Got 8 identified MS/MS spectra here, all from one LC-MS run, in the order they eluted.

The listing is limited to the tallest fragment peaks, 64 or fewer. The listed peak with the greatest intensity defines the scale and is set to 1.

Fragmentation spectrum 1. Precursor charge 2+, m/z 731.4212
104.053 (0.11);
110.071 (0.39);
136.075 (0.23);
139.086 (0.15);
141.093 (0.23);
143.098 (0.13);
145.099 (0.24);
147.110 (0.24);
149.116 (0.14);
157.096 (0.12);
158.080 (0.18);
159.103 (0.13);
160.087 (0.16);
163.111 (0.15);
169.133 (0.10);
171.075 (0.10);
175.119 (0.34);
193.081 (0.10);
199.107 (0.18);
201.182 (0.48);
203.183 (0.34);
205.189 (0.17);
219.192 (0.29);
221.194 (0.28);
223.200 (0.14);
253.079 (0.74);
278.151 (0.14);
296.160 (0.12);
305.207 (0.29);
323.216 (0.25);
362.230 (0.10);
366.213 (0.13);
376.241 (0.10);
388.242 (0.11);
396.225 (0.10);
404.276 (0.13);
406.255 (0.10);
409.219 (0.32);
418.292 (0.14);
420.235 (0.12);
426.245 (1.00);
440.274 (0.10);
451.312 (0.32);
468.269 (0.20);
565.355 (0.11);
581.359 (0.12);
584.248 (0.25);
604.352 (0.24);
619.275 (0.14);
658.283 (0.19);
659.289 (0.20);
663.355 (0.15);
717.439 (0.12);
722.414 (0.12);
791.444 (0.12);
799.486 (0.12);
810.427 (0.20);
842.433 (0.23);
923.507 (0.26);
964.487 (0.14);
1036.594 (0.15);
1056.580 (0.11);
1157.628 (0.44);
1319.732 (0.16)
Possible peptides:
- [iTRAQ8plex]-TQEFLIPPGR (high)
Theoretical neutral mass: 1460.8294 Da
Measured neutral mass: 1460.828 Da
Interpreted peaks:
104.053 (0.11) <none>;
110.071 (0.39) <none>;
136.075 (0.23) <none>;
139.086 (0.15) <none>;
141.093 (0.23) <none>;
143.098 (0.13) <none>;
145.099 (0.24) <none>;
147.110 (0.24) <none>;
149.116 (0.14) <none>;
157.096 (0.12) <none>;
158.080 (0.18) <none>;
159.103 (0.13) <none>;
160.087 (0.16) <none>;
163.111 (0.15) <none>;
169.133 (0.10) <none>;
171.075 (0.10) <none>;
175.119 (0.34) <y1>;
193.081 (0.10) <none>;
199.107 (0.18) <none>;
201.182 (0.48) <none>;
203.183 (0.34) <none>;
205.189 (0.17) <none>;
219.192 (0.29) <none>;
221.194 (0.28) <none>;
223.200 (0.14) <none>;
253.079 (0.74) <none>;
278.151 (0.14) <none>;
296.160 (0.12) <none>;
305.207 (0.29) <none>;
323.216 (0.25) <none>;
362.230 (0.10) <none>;
366.213 (0.13) <none>;
376.241 (0.10) <none>;
388.242 (0.11) <none>;
396.225 (0.10) <none>;
404.276 (0.13) <none>;
406.255 (0.10) <b1>;
409.219 (0.32) <y4-NH3>;
418.292 (0.14) <none>;
420.235 (0.12) <none>;
426.245 (1.00) <y4>;
440.274 (0.10) <none>;
451.312 (0.32) <none>;
468.269 (0.20) <none>;
565.355 (0.11) <none>;
581.359 (0.12) <none>;
584.248 (0.25) <none>;
604.352 (0.24) <none>;
619.275 (0.14) <none>;
658.283 (0.19) <none>;
659.289 (0.20) <none>;
663.355 (0.15) <b3>;
717.439 (0.12) <none>;
722.414 (0.12) <prec-H2O²⁺>;
791.444 (0.12) <none>;
799.486 (0.12) <y7>;
810.427 (0.20) <b4>;
842.433 (0.23) <none>;
923.507 (0.26) <b5>;
964.487 (0.14) <none>;
1036.594 (0.15) <b6>;
1056.580 (0.11) <y9>;
1157.628 (0.44) <none>;
1319.732 (0.16) <none>

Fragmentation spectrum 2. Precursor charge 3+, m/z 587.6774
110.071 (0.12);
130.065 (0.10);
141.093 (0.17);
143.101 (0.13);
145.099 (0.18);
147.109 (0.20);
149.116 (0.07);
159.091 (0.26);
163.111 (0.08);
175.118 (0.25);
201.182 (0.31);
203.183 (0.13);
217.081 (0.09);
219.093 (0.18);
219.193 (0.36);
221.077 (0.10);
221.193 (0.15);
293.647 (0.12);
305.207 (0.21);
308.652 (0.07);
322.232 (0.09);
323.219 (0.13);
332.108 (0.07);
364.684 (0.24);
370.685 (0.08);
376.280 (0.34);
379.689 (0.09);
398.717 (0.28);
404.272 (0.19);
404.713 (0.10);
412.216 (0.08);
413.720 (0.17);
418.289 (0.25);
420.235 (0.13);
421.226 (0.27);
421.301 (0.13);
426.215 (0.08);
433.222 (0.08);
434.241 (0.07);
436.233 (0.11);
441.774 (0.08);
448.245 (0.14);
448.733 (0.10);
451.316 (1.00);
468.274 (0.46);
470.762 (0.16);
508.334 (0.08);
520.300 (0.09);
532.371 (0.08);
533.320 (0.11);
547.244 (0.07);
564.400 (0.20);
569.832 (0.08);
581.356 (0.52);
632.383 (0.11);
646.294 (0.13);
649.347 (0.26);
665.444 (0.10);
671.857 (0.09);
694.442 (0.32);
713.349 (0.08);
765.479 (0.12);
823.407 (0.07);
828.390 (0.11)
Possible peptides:
- [iTRAQ8plex]-YILATDDTIK[iTRAQ8plex] (high)
Theoretical neutral mass: 1760.0181 Da
Measured neutral mass: 1760.010 Da
Interpreted peaks:
110.071 (0.12) <none>;
130.065 (0.10) <none>;
141.093 (0.17) <none>;
143.101 (0.13) <none>;
145.099 (0.18) <none>;
147.109 (0.20) <none>;
149.116 (0.07) <none>;
159.091 (0.26) <none>;
163.111 (0.08) <none>;
175.118 (0.25) <none>;
201.182 (0.31) <none>;
203.183 (0.13) <none>;
217.081 (0.09) <none>;
219.093 (0.18) <none>;
219.193 (0.36) <none>;
221.077 (0.10) <none>;
221.193 (0.15) <none>;
293.647 (0.12) <none>;
305.207 (0.21) <none>;
308.652 (0.07) <none>;
322.232 (0.09) <none>;
323.219 (0.13) <none>;
332.108 (0.07) <int(TDD)>;
364.684 (0.24) <none>;
370.685 (0.08) <none>;
376.280 (0.34) <none>;
379.689 (0.09) <none>;
398.717 (0.28) <none>;
404.272 (0.19) <none>;
404.713 (0.10) <none>;
412.216 (0.08) <none>;
413.720 (0.17) <none>;
418.289 (0.25) <none>;
420.235 (0.13) <none>;
421.226 (0.27) <none>;
421.301 (0.13) <none>;
426.215 (0.08) <none>;
433.222 (0.08) <none>;
434.241 (0.07) <none>;
436.233 (0.11) <none>;
441.774 (0.08) <none>;
448.245 (0.14) <none>;
448.733 (0.10) <none>;
451.316 (1.00) <y1>;
468.274 (0.46) <b1>;
470.762 (0.16) <none>;
508.334 (0.08) <none>;
520.300 (0.09) <none>;
532.371 (0.08) <none>;
533.320 (0.11) <none>;
547.244 (0.07) <none>;
564.400 (0.20) <y2>;
569.832 (0.08) <none>;
581.356 (0.52) <b2>;
632.383 (0.11) <none>;
646.294 (0.13) <none>;
649.347 (0.26) <none>;
665.444 (0.10) <y3>;
671.857 (0.09) <none>;
694.442 (0.32) <b3>;
713.349 (0.08) <none>;
765.479 (0.12) <b4>;
823.407 (0.07) <none>;
828.390 (0.11) <none>

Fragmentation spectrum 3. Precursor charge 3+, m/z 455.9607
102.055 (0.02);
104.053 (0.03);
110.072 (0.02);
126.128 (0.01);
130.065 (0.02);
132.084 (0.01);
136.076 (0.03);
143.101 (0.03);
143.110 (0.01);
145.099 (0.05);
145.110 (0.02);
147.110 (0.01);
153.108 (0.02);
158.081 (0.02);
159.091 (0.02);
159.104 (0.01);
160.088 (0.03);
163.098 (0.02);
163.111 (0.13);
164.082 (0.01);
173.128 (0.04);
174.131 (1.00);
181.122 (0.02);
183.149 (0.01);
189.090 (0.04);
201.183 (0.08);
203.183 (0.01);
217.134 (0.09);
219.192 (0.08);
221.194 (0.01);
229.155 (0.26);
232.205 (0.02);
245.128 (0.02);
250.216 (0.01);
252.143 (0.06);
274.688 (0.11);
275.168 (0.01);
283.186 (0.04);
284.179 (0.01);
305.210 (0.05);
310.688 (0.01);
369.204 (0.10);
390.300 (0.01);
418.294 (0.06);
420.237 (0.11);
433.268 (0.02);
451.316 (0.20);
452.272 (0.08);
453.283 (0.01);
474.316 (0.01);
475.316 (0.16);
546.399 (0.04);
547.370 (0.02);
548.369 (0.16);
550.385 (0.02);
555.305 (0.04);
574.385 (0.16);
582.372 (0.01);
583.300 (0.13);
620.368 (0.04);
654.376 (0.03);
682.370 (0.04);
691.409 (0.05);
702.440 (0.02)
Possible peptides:
- [iTRAQ8plex]-IGVPFPK[iTRAQ8plex] (fairly high)
Theoretical neutral mass: 1364.8641 Da
Measured neutral mass: 1364.860 Da
Interpreted peaks:
102.055 (0.02) <none>;
104.053 (0.03) <none>;
110.072 (0.02) <none>;
126.128 (0.01) <none>;
130.065 (0.02) <none>;
132.084 (0.01) <none>;
136.076 (0.03) <none>;
143.101 (0.03) <none>;
143.110 (0.01) <none>;
145.099 (0.05) <none>;
145.110 (0.02) <none>;
147.110 (0.01) <none>;
153.108 (0.02) <none>;
158.081 (0.02) <none>;
159.091 (0.02) <none>;
159.104 (0.01) <none>;
160.088 (0.03) <none>;
163.098 (0.02) <none>;
163.111 (0.13) <none>;
164.082 (0.01) <none>;
173.128 (0.04) <none>;
174.131 (1.00) <none>;
181.122 (0.02) <none>;
183.149 (0.01) <none>;
189.090 (0.04) <none>;
201.183 (0.08) <none>;
203.183 (0.01) <none>;
217.134 (0.09) <none>;
219.192 (0.08) <none>;
221.194 (0.01) <none>;
229.155 (0.26) <none>;
232.205 (0.02) <none>;
245.128 (0.02) <none>;
250.216 (0.01) <none>;
252.143 (0.06) <none>;
274.688 (0.11) <y2²⁺>;
275.168 (0.01) <none>;
283.186 (0.04) <none>;
284.179 (0.01) <none>;
305.210 (0.05) <whole tag>;
310.688 (0.01) <none>;
369.204 (0.10) <none>;
390.300 (0.01) <a1>;
418.294 (0.06) <b1>;
420.237 (0.11) <none>;
433.268 (0.02) <none>;
451.316 (0.20) <y1>;
452.272 (0.08) <none>;
453.283 (0.01) <none>;
474.316 (0.01) <none>;
475.316 (0.16) <b2>;
546.399 (0.04) <none>;
547.370 (0.02) <none>;
548.369 (0.16) <y2>;
550.385 (0.02) <none>;
555.305 (0.04) <none>;
574.385 (0.16) <b3>;
582.372 (0.01) <none>;
583.300 (0.13) <none>;
620.368 (0.04) <none>;
654.376 (0.03) <none>;
682.370 (0.04) <none>;
691.409 (0.05) <none>;
702.440 (0.02) <none>

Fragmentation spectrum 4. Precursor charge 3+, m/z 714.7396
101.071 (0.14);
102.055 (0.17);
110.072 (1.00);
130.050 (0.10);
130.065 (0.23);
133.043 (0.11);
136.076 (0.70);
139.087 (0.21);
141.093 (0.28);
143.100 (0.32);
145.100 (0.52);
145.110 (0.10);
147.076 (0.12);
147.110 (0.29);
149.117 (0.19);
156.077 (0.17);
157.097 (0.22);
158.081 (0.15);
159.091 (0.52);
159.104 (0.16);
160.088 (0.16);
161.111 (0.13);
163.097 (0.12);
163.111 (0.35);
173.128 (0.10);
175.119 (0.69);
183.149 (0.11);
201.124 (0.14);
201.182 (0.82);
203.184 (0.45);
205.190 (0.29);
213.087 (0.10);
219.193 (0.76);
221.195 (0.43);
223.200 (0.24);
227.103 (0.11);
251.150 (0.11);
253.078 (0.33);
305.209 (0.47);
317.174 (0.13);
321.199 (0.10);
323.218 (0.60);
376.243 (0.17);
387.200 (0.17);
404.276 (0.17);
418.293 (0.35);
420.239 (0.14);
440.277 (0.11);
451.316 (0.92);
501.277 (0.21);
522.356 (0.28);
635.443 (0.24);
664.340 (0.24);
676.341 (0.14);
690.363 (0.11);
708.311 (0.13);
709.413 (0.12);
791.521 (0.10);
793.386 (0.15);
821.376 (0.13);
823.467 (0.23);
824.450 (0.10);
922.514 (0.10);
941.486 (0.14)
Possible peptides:
- [iTRAQ8plex]-GFTVNVEDNAGVLAK[iTRAQ8plex] (fairly high)
Theoretical neutral mass: 2141.1942 Da
Measured neutral mass: 2141.197 Da
Interpreted peaks:
101.071 (0.14) <none>;
102.055 (0.17) <Imm-E>;
110.072 (1.00) <none>;
130.050 (0.10) <none>;
130.065 (0.23) <none>;
133.043 (0.11) <none>;
136.076 (0.70) <none>;
139.087 (0.21) <none>;
141.093 (0.28) <none>;
143.100 (0.32) <none>;
145.100 (0.52) <none>;
145.110 (0.10) <none>;
147.076 (0.12) <none>;
147.110 (0.29) <none>;
149.117 (0.19) <none>;
156.077 (0.17) <none>;
157.097 (0.22) <none>;
158.081 (0.15) <none>;
159.091 (0.52) <none>;
159.104 (0.16) <none>;
160.088 (0.16) <none>;
161.111 (0.13) <none>;
163.097 (0.12) <none>;
163.111 (0.35) <none>;
173.128 (0.10) <none>;
175.119 (0.69) <none>;
183.149 (0.11) <none>;
201.124 (0.14) <none>;
201.182 (0.82) <none>;
203.184 (0.45) <none>;
205.190 (0.29) <none>;
213.087 (0.10) <none>;
219.193 (0.76) <none>;
221.195 (0.43) <none>;
223.200 (0.24) <none>;
227.103 (0.11) <none>;
251.150 (0.11) <none>;
253.078 (0.33) <none>;
305.209 (0.47) <whole tag>;
317.174 (0.13) <none>;
321.199 (0.10) <none>;
323.218 (0.60) <none>;
376.243 (0.17) <none>;
387.200 (0.17) <none>;
404.276 (0.17) <none>;
418.293 (0.35) <none>;
420.239 (0.14) <none>;
440.277 (0.11) <none>;
451.316 (0.92) <y1>;
501.277 (0.21) <none>;
522.356 (0.28) <y2>;
635.443 (0.24) <y3>;
664.340 (0.24) <none>;
676.341 (0.14) <none>;
690.363 (0.11) <none>;
708.311 (0.13) <none>;
709.413 (0.12) <b4>;
791.521 (0.10) <y5>;
793.386 (0.15) <none>;
821.376 (0.13) <none>;
823.467 (0.23) <b5>;
824.450 (0.10) <none>;
922.514 (0.10) <b6>;
941.486 (0.14) <none>

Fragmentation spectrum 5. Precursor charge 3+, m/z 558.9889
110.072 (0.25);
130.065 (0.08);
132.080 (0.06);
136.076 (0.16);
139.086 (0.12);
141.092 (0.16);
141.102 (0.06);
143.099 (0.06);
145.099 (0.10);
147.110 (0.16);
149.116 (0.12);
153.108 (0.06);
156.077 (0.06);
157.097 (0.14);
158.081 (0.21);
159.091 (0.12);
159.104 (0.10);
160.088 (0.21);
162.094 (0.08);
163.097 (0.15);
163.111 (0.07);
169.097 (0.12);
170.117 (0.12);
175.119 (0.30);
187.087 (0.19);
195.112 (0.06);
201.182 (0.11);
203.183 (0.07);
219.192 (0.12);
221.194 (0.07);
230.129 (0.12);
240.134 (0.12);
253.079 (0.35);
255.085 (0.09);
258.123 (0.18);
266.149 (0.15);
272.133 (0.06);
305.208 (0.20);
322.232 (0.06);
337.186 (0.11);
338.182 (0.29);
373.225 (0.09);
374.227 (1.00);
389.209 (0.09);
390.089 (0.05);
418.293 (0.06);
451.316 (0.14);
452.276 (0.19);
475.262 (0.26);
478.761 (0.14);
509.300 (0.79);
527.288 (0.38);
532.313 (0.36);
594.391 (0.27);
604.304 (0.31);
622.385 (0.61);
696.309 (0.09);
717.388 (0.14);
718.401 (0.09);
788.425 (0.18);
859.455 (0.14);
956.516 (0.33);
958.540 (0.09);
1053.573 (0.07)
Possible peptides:
- [iTRAQ8plex]-FGIPPAAIESVNR (high)
Theoretical neutral mass: 1673.9408 Da
Measured neutral mass: 1673.945 Da
Interpreted peaks:
110.072 (0.25) <none>;
130.065 (0.08) <none>;
132.080 (0.06) <none>;
136.076 (0.16) <none>;
139.086 (0.12) <none>;
141.092 (0.16) <none>;
141.102 (0.06) <none>;
143.099 (0.06) <none>;
145.099 (0.10) <none>;
147.110 (0.16) <none>;
149.116 (0.12) <none>;
153.108 (0.06) <none>;
156.077 (0.06) <none>;
157.097 (0.14) <none>;
158.081 (0.21) <none>;
159.091 (0.12) <none>;
159.104 (0.10) <none>;
160.088 (0.21) <none>;
162.094 (0.08) <none>;
163.097 (0.15) <none>;
163.111 (0.07) <none>;
169.097 (0.12) <none>;
170.117 (0.12) <none>;
175.119 (0.30) <y1>;
187.087 (0.19) <none>;
195.112 (0.06) <none>;
201.182 (0.11) <none>;
203.183 (0.07) <none>;
219.192 (0.12) <none>;
221.194 (0.07) <none>;
230.129 (0.12) <none>;
240.134 (0.12) <int(PAA)>;
253.079 (0.35) <none>;
255.085 (0.09) <none>;
258.123 (0.18) <none>;
266.149 (0.15) <int(PPA)>;
272.133 (0.06) <y2-NH3>;
305.208 (0.20) <none>;
322.232 (0.06) <none>;
337.186 (0.11) <int(PPAA)>;
338.182 (0.29) <none>;
373.225 (0.09) <none>;
374.227 (1.00) <none>;
389.209 (0.09) <none>;
390.089 (0.05) <none>;
418.293 (0.06) <none>;
451.316 (0.14) <none>;
452.276 (0.19) <b1>;
475.262 (0.26) <y4>;
478.761 (0.14) <y9²⁺>;
509.300 (0.79) <b2>;
527.288 (0.38) <y10²⁺>;
532.313 (0.36) <none>;
594.391 (0.27) <a3>;
604.304 (0.31) <y5>;
622.385 (0.61) <b3>;
696.309 (0.09) <none>;
717.388 (0.14) <y6>;
718.401 (0.09) <none>;
788.425 (0.18) <y7>;
859.455 (0.14) <y8>;
956.516 (0.33) <y9>;
958.540 (0.09) <none>;
1053.573 (0.07) <y10>

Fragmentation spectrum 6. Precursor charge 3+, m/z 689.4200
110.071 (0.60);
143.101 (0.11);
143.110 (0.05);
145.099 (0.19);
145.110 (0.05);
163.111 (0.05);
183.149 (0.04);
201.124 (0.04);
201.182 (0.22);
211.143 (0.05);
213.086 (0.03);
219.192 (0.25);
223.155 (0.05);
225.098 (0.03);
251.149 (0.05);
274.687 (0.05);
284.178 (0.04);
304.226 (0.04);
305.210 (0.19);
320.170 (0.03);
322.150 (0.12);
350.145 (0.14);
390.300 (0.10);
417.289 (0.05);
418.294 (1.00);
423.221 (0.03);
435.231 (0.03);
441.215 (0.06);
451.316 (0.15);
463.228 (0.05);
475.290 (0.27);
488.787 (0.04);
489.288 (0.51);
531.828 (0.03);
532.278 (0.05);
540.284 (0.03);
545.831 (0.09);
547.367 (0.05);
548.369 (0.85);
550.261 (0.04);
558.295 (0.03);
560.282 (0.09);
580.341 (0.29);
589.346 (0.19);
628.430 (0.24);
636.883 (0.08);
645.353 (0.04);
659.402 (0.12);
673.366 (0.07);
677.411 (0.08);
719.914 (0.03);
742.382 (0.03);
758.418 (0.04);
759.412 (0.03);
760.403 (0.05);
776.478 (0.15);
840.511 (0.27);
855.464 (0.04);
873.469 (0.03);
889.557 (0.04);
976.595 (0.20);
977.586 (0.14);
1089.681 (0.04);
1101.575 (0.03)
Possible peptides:
- [iTRAQ8plex]-IPLPDHISIVEPK[iTRAQ8plex] (high)
Theoretical neutral mass: 2065.2397 Da
Measured neutral mass: 2065.238 Da
Interpreted peaks:
110.071 (0.60) <Imm-H>;
143.101 (0.11) <none>;
143.110 (0.05) <none>;
145.099 (0.19) <none>;
145.110 (0.05) <none>;
163.111 (0.05) <none>;
183.149 (0.04) <int(PL-CO)>;
201.124 (0.04) <int(IS)>;
201.182 (0.22) <none>;
211.143 (0.05) <int(PL)>;
213.086 (0.03) <int(PD)>;
219.192 (0.25) <none>;
223.155 (0.05) <int(HI-CO)>;
225.098 (0.03) <none>;
251.149 (0.05) <int(HI)>;
274.687 (0.05) <y2²⁺>;
284.178 (0.04) <none>;
304.226 (0.04) <none>;
305.210 (0.19) <whole tag>;
320.170 (0.03) <none>;
322.150 (0.12) <none>;
350.145 (0.14) <int(PDH)>;
390.300 (0.10) <a1>;
417.289 (0.05) <none>;
418.294 (1.00) <b1>;
423.221 (0.03) <int(PLPD)>;
435.231 (0.03) <none>;
441.215 (0.06) <none>;
451.316 (0.15) <y1>;
463.228 (0.05) <int(LPDH)>;
475.290 (0.27) <none>;
488.787 (0.04) <none>;
489.288 (0.51) <b6²⁺>;
531.828 (0.03) <none>;
532.278 (0.05) <none>;
540.284 (0.03) <none>;
545.831 (0.09) <b7²⁺>;
547.367 (0.05) <none>;
548.369 (0.85) <y2>;
550.261 (0.04) <int(PDHIS)>;
558.295 (0.03) <none>;
560.282 (0.09) <int(PLPDH)>;
580.341 (0.29) <b8-H2O²⁺>;
589.346 (0.19) <b8²⁺>;
628.430 (0.24) <b3>;
636.883 (0.08) <b9-H2O²⁺>;
645.353 (0.04) <none>;
659.402 (0.12) <y3-H2O>;
673.366 (0.07) <int(PLPDHI)>;
677.411 (0.08) <y3>;
719.914 (0.03) <y10²⁺>;
742.382 (0.03) <none>;
758.418 (0.04) <none>;
759.412 (0.03) <none>;
760.403 (0.05) <none>;
776.478 (0.15) <y4>;
840.511 (0.27) <b5>;
855.464 (0.04) <none>;
873.469 (0.03) <none>;
889.557 (0.04) <y5>;
976.595 (0.20) <y6>;
977.586 (0.14) <none>;
1089.681 (0.04) <y7>;
1101.575 (0.03) <none>

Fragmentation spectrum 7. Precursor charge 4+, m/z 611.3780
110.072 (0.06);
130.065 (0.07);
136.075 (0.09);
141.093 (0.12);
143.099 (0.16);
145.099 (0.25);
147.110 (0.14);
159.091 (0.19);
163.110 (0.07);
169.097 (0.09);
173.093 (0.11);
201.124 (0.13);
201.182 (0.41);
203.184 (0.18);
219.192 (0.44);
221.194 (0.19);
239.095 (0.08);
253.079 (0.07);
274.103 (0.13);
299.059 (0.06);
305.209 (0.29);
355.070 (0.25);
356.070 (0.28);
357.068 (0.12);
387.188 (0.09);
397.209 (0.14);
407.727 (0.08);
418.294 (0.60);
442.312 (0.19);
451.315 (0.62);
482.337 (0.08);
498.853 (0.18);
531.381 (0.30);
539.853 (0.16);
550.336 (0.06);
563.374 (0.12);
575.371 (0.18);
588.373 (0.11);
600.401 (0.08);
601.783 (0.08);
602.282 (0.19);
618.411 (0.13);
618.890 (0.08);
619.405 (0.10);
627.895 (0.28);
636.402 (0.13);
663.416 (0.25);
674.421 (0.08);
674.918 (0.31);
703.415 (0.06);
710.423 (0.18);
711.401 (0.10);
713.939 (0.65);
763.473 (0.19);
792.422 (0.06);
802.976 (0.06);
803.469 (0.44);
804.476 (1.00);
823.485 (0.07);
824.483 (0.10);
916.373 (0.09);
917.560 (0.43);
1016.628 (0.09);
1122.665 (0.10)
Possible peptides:
- [iTRAQ8plex]-ILSADLVTAEELK[iTRAQ8plex]K[iTRAQ8plex] (high)
Theoretical neutral mass: 2441.4873 Da
Measured neutral mass: 2441.483 Da
Interpreted peaks:
110.072 (0.06) <none>;
130.065 (0.07) <none>;
136.075 (0.09) <none>;
141.093 (0.12) <none>;
143.099 (0.16) <none>;
145.099 (0.25) <none>;
147.110 (0.14) <none>;
159.091 (0.19) <none>;
163.110 (0.07) <none>;
169.097 (0.09) <none>;
173.093 (0.11) <int(TA)>;
201.124 (0.13) <int(LS)>;
201.182 (0.41) <none>;
203.184 (0.18) <none>;
219.192 (0.44) <none>;
221.194 (0.19) <none>;
239.095 (0.08) <none>;
253.079 (0.07) <none>;
274.103 (0.13) <int(SAD)>;
299.059 (0.06) <none>;
305.209 (0.29) <none>;
355.070 (0.25) <none>;
356.070 (0.28) <none>;
357.068 (0.12) <none>;
387.188 (0.09) <int(LSAD)>;
397.209 (0.14) <none>;
407.727 (0.08) <none>;
418.294 (0.60) <b1>;
442.312 (0.19) <y2²⁺>;
451.315 (0.62) <y1>;
482.337 (0.08) <none>;
498.853 (0.18) <y3²⁺>;
531.381 (0.30) <b2>;
539.853 (0.16) <none>;
550.336 (0.06) <none>;
563.374 (0.12) <y4²⁺>;
575.371 (0.18) <none>;
588.373 (0.11) <none>;
600.401 (0.08) <b3-H2O>;
601.783 (0.08) <none>;
602.282 (0.19) <none>;
618.411 (0.13) <b3>;
618.890 (0.08) <y5-H2O²⁺>;
619.405 (0.10) <none>;
627.895 (0.28) <y5²⁺>;
636.402 (0.13) <none>;
663.416 (0.25) <y6²⁺>;
674.421 (0.08) <none>;
674.918 (0.31) <none>;
703.415 (0.06) <none>;
710.423 (0.18) <none>;
711.401 (0.10) <none>;
713.939 (0.65) <y7²⁺>;
763.473 (0.19) <y8²⁺>;
792.422 (0.06) <none>;
802.976 (0.06) <none>;
803.469 (0.44) <none>;
804.476 (1.00) <b5>;
823.485 (0.07) <none>;
824.483 (0.10) <none>;
916.373 (0.09) <none>;
917.560 (0.43) <b6>;
1016.628 (0.09) <b7>;
1122.665 (0.10) <none>

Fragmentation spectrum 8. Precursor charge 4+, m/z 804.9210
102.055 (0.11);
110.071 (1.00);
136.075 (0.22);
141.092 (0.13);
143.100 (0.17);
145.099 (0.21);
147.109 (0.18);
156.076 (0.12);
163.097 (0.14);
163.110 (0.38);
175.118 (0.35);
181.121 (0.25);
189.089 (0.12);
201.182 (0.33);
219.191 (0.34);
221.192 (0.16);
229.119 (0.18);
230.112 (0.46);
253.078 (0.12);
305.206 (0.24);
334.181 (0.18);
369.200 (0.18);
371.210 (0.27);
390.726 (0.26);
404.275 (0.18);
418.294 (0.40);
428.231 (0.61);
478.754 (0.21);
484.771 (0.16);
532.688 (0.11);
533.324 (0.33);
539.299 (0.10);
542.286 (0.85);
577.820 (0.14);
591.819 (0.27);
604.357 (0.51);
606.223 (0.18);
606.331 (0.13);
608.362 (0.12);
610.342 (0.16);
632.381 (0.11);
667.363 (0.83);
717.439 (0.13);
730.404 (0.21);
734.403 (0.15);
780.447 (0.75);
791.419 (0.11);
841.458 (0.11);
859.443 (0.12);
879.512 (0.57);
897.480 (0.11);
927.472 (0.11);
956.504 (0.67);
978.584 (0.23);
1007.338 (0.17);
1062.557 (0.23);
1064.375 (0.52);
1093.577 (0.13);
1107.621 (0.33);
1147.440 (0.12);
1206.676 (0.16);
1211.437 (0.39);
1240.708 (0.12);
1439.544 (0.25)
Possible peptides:
- [iTRAQ8plex]-LDALESEADK[iTRAQ8plex]ISQDHPEEAELIR (fairly high)
Theoretical neutral mass: 3215.6771 Da
Measured neutral mass: 3215.655 Da
Interpreted peaks:
102.055 (0.11) <Imm-E>;
110.071 (1.00) <Imm-H>;
136.075 (0.22) <none>;
141.092 (0.13) <none>;
143.100 (0.17) <none>;
145.099 (0.21) <none>;
147.109 (0.18) <none>;
156.076 (0.12) <none>;
163.097 (0.14) <none>;
163.110 (0.38) <none>;
175.118 (0.35) <y1>;
181.121 (0.25) <none>;
189.089 (0.12) <none>;
201.182 (0.33) <none>;
219.191 (0.34) <none>;
221.192 (0.16) <none>;
229.119 (0.18) <none>;
230.112 (0.46) <none>;
253.078 (0.12) <none>;
305.206 (0.24) <none>;
334.181 (0.18) <none>;
369.200 (0.18) <none>;
371.210 (0.27) <none>;
390.726 (0.26) <none>;
404.275 (0.18) <none>;
418.294 (0.40) <b1>;
428.231 (0.61) <none>;
478.754 (0.21) <y8²⁺>;
484.771 (0.16) <none>;
532.688 (0.11) <none>;
533.324 (0.33) <b2>;
539.299 (0.10) <none>;
542.286 (0.85) <none>;
577.820 (0.14) <none>;
591.819 (0.27) <none>;
604.357 (0.51) <b3>;
606.223 (0.18) <none>;
606.331 (0.13) <none>;
608.362 (0.12) <none>;
610.342 (0.16) <none>;
632.381 (0.11) <none>;
667.363 (0.83) <none>;
717.439 (0.13) <b4>;
730.404 (0.21) <y6>;
734.403 (0.15) <none>;
780.447 (0.75) <none>;
791.419 (0.11) <none>;
841.458 (0.11) <none>;
859.443 (0.12) <y7>;
879.512 (0.57) <none>;
897.480 (0.11) <none>;
927.472 (0.11) <none>;
956.504 (0.67) <y8>;
978.584 (0.23) <none>;
1007.338 (0.17) <none>;
1062.557 (0.23) <b7>;
1064.375 (0.52) <none>;
1093.577 (0.13) <y9>;
1107.621 (0.33) <none>;
1147.440 (0.12) <none>;
1206.676 (0.16) <none>;
1211.437 (0.39) <none>;
1240.708 (0.12) <none>;
1439.544 (0.25) <none>

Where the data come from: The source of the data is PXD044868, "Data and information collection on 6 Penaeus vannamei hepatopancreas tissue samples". Sample: Penaeus vannamei. Shrimp (Penaeus vannamei) were injected with dsRNA against interferon regulatory factor (PvIRF) or control EGFP dsRNA, then infected with white spot syndrome virus 12 h later. Hepatopancreas was collected 12 h after infection, pooled into three subgroups per group, and profiled by iTRAQ quantitative proteomics. The digesting enzyme was trypsin. Instrument: Q Exactive HF.